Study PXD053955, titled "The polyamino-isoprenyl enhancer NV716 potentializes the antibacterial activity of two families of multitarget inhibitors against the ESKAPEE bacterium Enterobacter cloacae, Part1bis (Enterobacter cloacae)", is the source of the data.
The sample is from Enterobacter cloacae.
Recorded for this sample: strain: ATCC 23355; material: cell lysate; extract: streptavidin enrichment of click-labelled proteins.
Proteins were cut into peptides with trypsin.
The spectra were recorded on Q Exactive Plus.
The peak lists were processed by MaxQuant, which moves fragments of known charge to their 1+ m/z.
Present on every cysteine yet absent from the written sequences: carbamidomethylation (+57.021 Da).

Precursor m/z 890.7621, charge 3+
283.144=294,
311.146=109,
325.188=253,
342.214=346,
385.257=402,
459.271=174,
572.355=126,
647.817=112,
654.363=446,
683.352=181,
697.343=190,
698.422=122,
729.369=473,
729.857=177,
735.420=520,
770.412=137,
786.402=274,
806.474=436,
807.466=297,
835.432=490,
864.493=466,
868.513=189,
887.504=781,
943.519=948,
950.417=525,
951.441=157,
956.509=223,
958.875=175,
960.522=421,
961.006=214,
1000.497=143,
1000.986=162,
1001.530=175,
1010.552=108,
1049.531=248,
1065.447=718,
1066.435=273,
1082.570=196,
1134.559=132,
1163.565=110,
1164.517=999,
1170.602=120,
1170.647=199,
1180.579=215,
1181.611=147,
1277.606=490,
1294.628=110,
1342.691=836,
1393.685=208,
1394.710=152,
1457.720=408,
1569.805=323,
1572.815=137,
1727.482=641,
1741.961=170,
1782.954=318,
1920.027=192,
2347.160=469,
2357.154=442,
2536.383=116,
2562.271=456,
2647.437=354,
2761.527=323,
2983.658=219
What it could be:
* IEKDWYTLMNVIVN(deam)GSSSEADAAR (confidence 90%)
Modifications: deamidation on N14
Elemental formula: C115H180N30O41S
Mass error: +0.1 ppm
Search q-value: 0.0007
Taxon: Enterobacter cloacae
Stretches of unproven order: I1-L8, G15-R24
Interpreted peaks: 1164.52 [y12]; 1065.45 [y11]; 950.42 [y10]; 1277.61 [y13]; 1049.53 [b8]; 1180.58 [b9]; 1393.69 [b11]; 697.34 [b11^2]; 647.82 [b10^2]; 1163.57 [b9-NH3]; 1294.63 [b10]